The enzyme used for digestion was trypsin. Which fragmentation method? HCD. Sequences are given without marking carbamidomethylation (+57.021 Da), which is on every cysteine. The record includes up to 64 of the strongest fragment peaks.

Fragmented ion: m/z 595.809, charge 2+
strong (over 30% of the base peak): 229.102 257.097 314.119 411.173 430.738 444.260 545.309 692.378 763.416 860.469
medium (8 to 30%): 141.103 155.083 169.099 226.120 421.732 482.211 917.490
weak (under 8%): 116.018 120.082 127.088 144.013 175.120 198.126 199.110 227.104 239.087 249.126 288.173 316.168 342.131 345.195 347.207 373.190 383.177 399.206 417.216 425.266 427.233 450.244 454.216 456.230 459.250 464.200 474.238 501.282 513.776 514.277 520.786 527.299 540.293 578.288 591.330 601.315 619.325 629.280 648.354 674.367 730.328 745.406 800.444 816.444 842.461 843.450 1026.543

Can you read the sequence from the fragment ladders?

The precursor sits at m/z 595.809 with charge 2+, so the neutral mass is 1189.603 Da.

y-ion ladder, read starting at the C-terminus, from H2O plus a proton (19.018):
y1 175.120: +156.102 = R
y3 347.207: +172.087 = a mass that would fit A + T
y4 444.260: +97.053 = P
y5 545.309: +101.049 = T
y6 692.378: +147.069 = F
y7 763.416: +71.038 = A
y8 860.469: +97.053 = P
y9 917.490: +57.021 = G
Last y -> MH+ (whole peptide): 273.12 = a mass that would fit C(+57.02) + L/I, or S + W

That gives (273.12 Da)GPAFTP(172.087 Da)R; these steps do not settle the rest.

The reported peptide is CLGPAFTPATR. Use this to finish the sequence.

273.12 = C[Carbamidomethyl]L (calculated 273.115)
172.087 = AT (calculated 172.085)
Calculated mass 1189.591 Da; observed 1189.603 Da.

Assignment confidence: 0.99
Marked peaks: [(120.08, "imm(F)"), (127.09, "GP-CO internal"), (141.10, "PA-CO internal"), (155.08, "GP internal"), (169.10, "PA internal"), (175.12, "y1"), (199.11, "TP internal"), (226.12, "GPA internal"), (249.13, "FT internal"), (316.17, "PAF internal"), (347.21, "y3"), (373.19, "GPAF internal"), (417.22, "PAFT internal"), (421.73, "y8-H2O 2+"), (427.23, "y4-NH3"), (430.74, "y8 2+"), (444.26, "y4"), (450.24, "y9-H2O 2+"), (459.25, "y9 2+"), (527.30, "y5-H2O"), (545.31, "y5"), (674.37, "y6-H2O"), (692.38, "y6"), (745.41, "y7-H2O"), (763.42, "y7"), (842.46, "y8-H2O"), (843.45, "y8-NH3"), (860.47, "y8"), (917.49, "y9")]